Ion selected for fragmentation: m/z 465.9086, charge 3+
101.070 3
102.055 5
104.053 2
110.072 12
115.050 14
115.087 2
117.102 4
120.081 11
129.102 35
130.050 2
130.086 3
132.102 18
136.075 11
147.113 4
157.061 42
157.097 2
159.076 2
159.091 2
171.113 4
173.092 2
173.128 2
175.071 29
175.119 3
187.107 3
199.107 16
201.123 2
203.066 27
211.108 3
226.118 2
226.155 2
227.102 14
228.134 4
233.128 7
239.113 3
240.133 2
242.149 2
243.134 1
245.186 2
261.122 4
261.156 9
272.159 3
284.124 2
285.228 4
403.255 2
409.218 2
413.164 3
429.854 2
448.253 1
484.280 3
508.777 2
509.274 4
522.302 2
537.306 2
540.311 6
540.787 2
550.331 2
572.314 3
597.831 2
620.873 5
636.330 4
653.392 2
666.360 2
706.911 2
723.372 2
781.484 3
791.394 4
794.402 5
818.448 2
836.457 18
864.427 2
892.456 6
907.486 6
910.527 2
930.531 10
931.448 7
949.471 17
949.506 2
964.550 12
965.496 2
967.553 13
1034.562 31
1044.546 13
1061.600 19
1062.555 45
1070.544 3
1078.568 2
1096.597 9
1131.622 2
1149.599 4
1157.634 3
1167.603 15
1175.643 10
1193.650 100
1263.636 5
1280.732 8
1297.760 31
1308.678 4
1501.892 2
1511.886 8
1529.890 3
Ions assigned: 132.102 [y1 +L] | 245.186 [y2 +L] | 403.255 [y4 +TG] | 540.311 [y5 +H] | 653.392 [y6 +I] | 781.484 [y7 +K] | 910.527 [y8 +E] | 967.553 [y9 +G] | 484.280 [y9++] | 1096.597 [y10 +E] | 1193.650 [y11 +P] | 1308.678 [y12 +D] | 203.066 [b2 +SD] | 522.302 [y5-H2O] | 1175.643 [y11-H2O] | 175.071 [a2] | 272.159 [internal-TGL] | 284.124 [internal-PEG] | 409.218 [internal-IHTG] | 413.164 [internal-PEGE] | 102.055 [Imm-E] | 110.072 [Imm-H]
Peptide: SDPEGEKIHTGLL
Match confidence: almost certain
Lower-ranked matches: none
Mods: none
Calculated monoisotopic mass: 1394.7042 Da
Error: -0.1 ppm
Share of listed intensity explained: 32%
Backbone bonds with an ion: 11 of 12
Source protein: Pyridoxal-dependent decarboxylase domain-containing protein 1 (Pdxdc1, Q99K01)
Position in protein: 537-549
Protein's organism: Mus musculus

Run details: Sample from Mus musculus. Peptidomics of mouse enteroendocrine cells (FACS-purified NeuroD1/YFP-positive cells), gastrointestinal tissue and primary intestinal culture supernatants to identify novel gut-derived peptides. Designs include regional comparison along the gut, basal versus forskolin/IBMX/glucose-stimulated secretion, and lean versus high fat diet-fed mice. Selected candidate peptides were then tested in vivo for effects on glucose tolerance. Enzyme field: none; sample not digested. Which instrument? Q Exactive.